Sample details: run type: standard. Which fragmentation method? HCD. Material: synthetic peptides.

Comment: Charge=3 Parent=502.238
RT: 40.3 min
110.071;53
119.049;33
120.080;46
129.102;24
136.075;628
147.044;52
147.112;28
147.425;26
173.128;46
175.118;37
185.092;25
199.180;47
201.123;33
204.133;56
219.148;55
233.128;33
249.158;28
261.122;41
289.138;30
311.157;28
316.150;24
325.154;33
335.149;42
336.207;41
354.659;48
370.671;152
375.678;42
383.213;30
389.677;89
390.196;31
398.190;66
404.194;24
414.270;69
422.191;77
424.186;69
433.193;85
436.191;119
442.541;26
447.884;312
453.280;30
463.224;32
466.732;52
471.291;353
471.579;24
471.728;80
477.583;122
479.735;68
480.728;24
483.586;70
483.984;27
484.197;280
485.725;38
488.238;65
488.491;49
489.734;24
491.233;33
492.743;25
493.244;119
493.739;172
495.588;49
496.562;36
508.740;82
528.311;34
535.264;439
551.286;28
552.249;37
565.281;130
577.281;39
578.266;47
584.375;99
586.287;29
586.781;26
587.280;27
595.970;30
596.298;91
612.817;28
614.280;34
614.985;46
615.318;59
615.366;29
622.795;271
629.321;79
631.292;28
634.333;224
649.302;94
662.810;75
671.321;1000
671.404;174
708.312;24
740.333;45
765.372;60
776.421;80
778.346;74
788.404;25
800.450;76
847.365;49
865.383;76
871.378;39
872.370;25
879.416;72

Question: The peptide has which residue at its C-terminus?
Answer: Arginine (R)

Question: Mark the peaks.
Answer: {"671.321": "y11^2", "136.075": "Imm-Y", "535.264": "y4", "447.884": "y11^3", "622.795": "y10^2", "634.333": "y5", "370.671": "b6^2", "565.281": "y9^2", "436.191": "b7^2", "508.740": "y8^2", "662.810": "y11-NH3^2", "879.416": "y7", "765.372": "y6", "110.071": "Imm-H", "173.128": "internal SL-CO", "740.333": "b6", "335.149": "y2", "261.122": "b2", "871.378": "b7", "485.725": "b8^2", "175.118": "y1", "496.562": "precursor-NH3^3", "614.280": "y10-NH3^2", "201.123": "internal SL", "233.128": "a2", "708.312": "internal PDLHNM"}

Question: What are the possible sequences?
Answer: YPDLHNMVSLC(cam)R
Estimated probability: 0.99